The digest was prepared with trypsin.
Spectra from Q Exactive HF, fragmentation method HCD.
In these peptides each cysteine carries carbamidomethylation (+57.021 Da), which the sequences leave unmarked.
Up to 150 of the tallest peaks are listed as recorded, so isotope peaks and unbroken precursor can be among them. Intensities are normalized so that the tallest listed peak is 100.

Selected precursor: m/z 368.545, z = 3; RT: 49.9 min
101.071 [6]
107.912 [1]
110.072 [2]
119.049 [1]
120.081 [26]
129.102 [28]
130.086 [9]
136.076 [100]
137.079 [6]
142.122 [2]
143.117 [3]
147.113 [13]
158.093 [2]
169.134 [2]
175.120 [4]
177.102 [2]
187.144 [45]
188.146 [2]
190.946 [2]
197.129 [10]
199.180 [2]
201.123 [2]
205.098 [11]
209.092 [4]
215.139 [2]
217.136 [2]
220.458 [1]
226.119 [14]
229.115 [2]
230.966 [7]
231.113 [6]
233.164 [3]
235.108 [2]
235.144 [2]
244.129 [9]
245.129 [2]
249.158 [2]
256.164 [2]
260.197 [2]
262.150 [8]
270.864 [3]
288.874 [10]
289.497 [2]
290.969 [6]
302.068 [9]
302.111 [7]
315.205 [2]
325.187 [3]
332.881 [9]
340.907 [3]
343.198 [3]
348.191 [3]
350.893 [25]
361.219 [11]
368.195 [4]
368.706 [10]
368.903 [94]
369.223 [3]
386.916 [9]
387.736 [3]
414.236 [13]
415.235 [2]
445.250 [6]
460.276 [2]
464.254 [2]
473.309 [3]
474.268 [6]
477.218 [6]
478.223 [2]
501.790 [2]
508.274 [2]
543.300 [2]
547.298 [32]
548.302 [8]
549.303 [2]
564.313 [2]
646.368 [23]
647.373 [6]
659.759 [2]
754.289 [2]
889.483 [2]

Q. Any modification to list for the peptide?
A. No modifications to list.

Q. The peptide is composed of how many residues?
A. Peptide length = 9 residues.

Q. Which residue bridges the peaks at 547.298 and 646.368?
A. The observed gap, 99.070, agrees with the residue mass of valine (V), 99.068.

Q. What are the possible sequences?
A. TIDKVWVSR
Confidence: 0.99

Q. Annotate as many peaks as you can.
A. 175.120 is y1; 262.150 is y2; 361.219 is y3; 547.298 is y4; 646.368 is y5; 387.736 is y6^2; 889.483 is y7; 445.250 is y7^2; 501.790 is y8^2; 215.139 is b2; 158.093 is y1-17; 197.129 is b2-18; 187.144 is a2; 343.198 is DKV internal; 188.146 is a2 13C; 548.302 is y4 13C; 549.303 is y4 13C2; 647.373 is y5 13C

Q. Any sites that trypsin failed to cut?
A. 1 in total, after K4.

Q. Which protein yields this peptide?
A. Putative gluconeogenesis factor (BSQ49_03130, A0A3Q8CLH1, Liquorilactobacillus hordei), residues 163 to 171.

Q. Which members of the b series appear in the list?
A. b2.